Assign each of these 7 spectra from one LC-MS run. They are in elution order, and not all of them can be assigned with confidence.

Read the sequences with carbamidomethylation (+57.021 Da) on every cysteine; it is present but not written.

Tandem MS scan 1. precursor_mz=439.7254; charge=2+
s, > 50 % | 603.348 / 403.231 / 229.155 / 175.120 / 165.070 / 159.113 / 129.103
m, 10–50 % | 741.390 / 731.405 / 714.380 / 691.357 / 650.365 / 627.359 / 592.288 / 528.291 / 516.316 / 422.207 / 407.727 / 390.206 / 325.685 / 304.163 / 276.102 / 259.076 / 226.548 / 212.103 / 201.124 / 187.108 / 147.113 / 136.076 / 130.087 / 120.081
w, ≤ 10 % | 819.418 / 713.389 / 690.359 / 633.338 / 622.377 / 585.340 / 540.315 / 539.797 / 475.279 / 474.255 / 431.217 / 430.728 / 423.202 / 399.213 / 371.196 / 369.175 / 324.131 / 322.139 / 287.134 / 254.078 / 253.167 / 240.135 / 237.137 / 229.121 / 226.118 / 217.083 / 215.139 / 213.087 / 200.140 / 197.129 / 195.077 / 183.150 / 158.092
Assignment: M[Oxidation]QSIVER - 0.99
Theoretical neutral mass: 877.4328 Da; Intensity explained: 33%; Measured neutral mass: 877.436 Da
Identified fragments:
158.092: y1-NH3
175.120: y1
212.103: b2-CH4SO
259.076: b2-NH3
276.102: b2
287.134: y2-NH3
304.163: y2
403.231: y3
407.727: precursor-CH4SO 2+
516.316: y4
585.340: y5-H2O
603.348: y5
714.380: y6-NH3
731.405: y6

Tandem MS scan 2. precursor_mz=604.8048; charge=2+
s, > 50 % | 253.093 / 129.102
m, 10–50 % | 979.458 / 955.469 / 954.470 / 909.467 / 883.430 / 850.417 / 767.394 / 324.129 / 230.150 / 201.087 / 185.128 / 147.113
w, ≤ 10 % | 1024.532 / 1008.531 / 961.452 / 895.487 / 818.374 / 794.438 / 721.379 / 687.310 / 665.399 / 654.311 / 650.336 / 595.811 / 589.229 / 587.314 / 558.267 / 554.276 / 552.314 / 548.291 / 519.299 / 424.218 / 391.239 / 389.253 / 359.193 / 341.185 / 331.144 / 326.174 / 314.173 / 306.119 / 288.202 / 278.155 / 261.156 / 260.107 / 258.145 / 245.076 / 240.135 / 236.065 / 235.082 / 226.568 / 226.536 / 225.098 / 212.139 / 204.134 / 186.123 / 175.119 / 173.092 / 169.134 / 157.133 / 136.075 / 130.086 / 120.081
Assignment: TKEEAMQIMK - 0.99
Theoretical neutral mass: 1207.5941 Da; Intensity explained: 35%; Measured neutral mass: 1207.595 Da
Identified fragments:
129.102: y1-H2O
130.086: y1-NH3
147.113: y1
212.139: b2-H2O
230.150: b2
278.155: y2
341.185: b3-H2O
359.193: b3
391.239: y3
519.299: y4
554.276: y9 2+
650.336: y5
721.379: y6
818.374: b7
850.417: y7
961.452: y8-H2O
979.458: y8

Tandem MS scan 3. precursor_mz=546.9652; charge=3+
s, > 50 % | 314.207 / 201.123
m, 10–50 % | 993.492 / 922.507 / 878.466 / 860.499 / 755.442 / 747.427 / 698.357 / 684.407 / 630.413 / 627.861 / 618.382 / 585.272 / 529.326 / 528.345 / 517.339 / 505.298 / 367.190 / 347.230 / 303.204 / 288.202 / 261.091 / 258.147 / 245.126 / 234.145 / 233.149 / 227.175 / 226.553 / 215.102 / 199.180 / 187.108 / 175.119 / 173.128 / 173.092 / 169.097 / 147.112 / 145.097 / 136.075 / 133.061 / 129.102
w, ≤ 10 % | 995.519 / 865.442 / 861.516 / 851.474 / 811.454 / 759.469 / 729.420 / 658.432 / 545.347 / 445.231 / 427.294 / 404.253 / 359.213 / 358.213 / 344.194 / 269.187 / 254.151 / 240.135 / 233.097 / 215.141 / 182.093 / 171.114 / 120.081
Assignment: QMKEYVTELLKEK - 0.90
Theoretical neutral mass: 1637.8698 Da; Intensity explained: 11%; Measured neutral mass: 1637.874 Da
Identified fragments:
129.102: y1-H2O
136.075: Y immonium
147.112: y1
258.147: y2-H2O
404.253: y3
517.339: y4
630.413: y5
759.469: y6
860.499: y7
Looks chimeric with: VDMEIGTLSK (2+), giving b2 215.102, y2 234.145, y3 347.230, y5 505.298, y6 618.382, y7 747.427, y8 878.466, y9 993.492

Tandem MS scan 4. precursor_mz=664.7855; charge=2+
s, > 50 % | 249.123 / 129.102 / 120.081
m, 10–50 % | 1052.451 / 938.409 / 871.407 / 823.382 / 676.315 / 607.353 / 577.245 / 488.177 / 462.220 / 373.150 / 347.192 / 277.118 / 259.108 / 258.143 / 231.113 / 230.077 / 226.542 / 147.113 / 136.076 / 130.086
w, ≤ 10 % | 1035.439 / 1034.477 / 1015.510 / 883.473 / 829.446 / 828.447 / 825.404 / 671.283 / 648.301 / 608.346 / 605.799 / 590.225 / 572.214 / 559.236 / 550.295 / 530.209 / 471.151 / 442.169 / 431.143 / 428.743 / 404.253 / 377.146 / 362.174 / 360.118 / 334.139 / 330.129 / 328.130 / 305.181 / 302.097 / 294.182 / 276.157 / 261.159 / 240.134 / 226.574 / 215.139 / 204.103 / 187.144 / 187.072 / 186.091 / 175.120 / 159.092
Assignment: EFNDFVDDAEK - 0.99
Theoretical neutral mass: 1327.5568 Da; Intensity explained: 68%; Measured neutral mass: 1327.556 Da
Identified fragments:
120.081: F immonium
129.102: y1-H2O
130.086: y1-NH3
147.113: y1
187.072: int(DA)
230.077: int(ND)
249.123: a2
258.143: y2-H2O
259.108: b2-H2O
276.157: y2
277.118: b2
302.097: int(DDA)
330.129: int(VDD)
347.192: y3
362.174: int(DFV)
373.150: b3-H2O
377.146: int(FND)
431.143: int(DDAE)
462.220: y4
488.177: b4-H2O
559.236: y5-H2O
577.245: y5
676.315: y6
823.382: y7
938.409: y8
1052.451: y9

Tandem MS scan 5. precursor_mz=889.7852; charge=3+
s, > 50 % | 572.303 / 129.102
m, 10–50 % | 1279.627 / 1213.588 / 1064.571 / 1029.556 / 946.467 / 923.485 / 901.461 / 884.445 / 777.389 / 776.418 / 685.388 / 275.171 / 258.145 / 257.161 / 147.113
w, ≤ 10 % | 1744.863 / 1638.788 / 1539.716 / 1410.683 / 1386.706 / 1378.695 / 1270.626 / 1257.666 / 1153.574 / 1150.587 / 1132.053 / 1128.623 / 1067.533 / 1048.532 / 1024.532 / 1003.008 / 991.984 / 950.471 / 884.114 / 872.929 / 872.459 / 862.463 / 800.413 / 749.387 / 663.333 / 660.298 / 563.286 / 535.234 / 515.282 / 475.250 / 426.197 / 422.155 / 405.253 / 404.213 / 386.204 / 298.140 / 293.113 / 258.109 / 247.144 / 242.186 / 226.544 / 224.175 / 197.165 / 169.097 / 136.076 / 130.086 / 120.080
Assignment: KLYEELFTEQEEVKTDIPAEQK - 0.99
Theoretical neutral mass: 2666.3327 Da; Intensity explained: 82%; Measured neutral mass: 2666.334 Da
Identified fragments:
120.080: F immonium
129.102: y1-H2O
130.086: y1-NH3
136.076: Y immonium
147.113: y1
169.097: int(PA)
224.175: b2-H2O
242.186: b2
257.161: y2-H2O
258.109: int(EQ)
258.145: y2-NH3
275.171: y2
293.113: int(YE)
298.140: int(PAE)
386.204: y3-H2O
404.213: y3
405.253: b3
422.155: int(YEE)
426.197: int(PAEQ)
475.250: y4
515.282: y9 2+
572.303: y5
663.333: b5
685.388: y6
776.418: b6
800.413: y7
872.929: y15 2+
884.114: precursor-NH3 3+
884.445: precursor-NH3 3+ M+1
901.461: y8
923.485: b7
946.467: y16 2+
991.984: b16 2+
1003.008: y17 2+
1024.532: b8
1029.556: y9
1048.532: b17 2+
1067.533: y18 2+
1128.623: y10
1132.053: y19 2+
1153.574: b9
1213.588: y20 2+
1257.666: y11
1386.706: y12
1410.683: b11
1539.716: b12
1638.788: b13
1744.863: y15
Looks chimeric with: LSAQVESLNSQLMTTR (2+), giving y8 950.471, y10 1150.587, y11 1279.627, y12 1378.695

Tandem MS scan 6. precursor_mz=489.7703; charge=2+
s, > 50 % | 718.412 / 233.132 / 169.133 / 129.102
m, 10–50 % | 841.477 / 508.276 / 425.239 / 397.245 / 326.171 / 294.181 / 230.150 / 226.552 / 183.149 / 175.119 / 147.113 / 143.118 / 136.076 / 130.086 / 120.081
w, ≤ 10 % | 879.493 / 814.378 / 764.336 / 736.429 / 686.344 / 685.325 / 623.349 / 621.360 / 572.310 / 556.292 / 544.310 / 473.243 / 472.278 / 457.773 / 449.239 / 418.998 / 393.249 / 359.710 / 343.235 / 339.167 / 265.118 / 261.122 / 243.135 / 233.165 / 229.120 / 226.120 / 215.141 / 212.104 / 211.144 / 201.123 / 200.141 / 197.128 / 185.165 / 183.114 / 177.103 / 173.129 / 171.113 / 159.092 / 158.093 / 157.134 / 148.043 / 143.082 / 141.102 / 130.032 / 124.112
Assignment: M[Oxidation]LPIDVFK - 0.99
Theoretical neutral mass: 977.5256 Da; Intensity explained: 55%; Measured neutral mass: 977.526 Da
Identified fragments:
120.081: F immonium
129.102: y1-H2O
130.086: y1-NH3
147.113: y1
197.128: b2-CH4SO
233.132: a2
294.181: y2
326.171: int(PID)
359.710: y6 2+
393.249: y3
425.239: int(PIDV)
457.773: precursor-CH4SO 2+
508.276: y4
572.310: int(PIDVF)
621.360: y5
718.412: y6

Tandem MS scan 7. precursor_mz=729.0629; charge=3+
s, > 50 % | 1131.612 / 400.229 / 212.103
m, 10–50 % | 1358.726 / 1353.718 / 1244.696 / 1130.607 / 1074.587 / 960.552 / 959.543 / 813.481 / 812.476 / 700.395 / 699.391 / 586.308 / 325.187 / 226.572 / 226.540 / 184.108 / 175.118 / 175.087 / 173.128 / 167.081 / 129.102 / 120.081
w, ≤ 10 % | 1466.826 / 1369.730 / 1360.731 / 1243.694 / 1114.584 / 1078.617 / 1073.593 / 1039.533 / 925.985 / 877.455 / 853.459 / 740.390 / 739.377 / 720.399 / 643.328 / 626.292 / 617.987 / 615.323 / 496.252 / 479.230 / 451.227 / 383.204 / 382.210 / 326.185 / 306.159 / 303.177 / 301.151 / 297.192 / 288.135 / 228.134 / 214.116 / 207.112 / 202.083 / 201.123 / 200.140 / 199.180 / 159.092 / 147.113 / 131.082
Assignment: ASFSNVLLSSTTDFDIVIKK - 0.60
Measured neutral mass: 2184.167 Da
Identified fragments:
120.081: F immonium
129.102: y1-H2O
131.082: a2
147.113: y1
288.135: b3-H2O
959.543: y8-H2O
960.552: y8-NH3
1078.617: y9
1353.718: y12
1466.826: y13

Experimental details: The material is from Fervidobacterium pennivorans DSM 9078. Digest: trypsin. Instrument used: Orbitrap Exploris 480.